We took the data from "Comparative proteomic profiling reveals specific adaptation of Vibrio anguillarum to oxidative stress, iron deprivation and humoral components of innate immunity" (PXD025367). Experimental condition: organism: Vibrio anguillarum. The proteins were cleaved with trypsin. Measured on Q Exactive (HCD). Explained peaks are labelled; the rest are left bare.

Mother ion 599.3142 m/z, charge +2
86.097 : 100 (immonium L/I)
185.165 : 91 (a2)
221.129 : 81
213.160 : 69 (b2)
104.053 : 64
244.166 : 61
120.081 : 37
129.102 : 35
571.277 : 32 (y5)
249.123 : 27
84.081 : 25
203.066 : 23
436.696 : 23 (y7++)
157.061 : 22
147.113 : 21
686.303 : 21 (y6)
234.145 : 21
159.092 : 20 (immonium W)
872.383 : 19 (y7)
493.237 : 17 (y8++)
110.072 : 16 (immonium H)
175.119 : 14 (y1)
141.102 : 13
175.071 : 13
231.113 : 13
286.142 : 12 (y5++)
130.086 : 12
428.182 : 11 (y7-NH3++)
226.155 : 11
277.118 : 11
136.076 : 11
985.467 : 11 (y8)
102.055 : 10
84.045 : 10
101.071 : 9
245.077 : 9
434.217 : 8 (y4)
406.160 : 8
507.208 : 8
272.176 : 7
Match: VLLWDHCGVR
Match probability: 0.99
Modified residues: none | Formula: C54H84N16O13S | Intensity explained: 45% | Cleavages seen: 6 of 9 | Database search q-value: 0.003 | Precursor neutral mass: 1196.614 Da | Order not shown by the fragments: V1-L2, C7-V9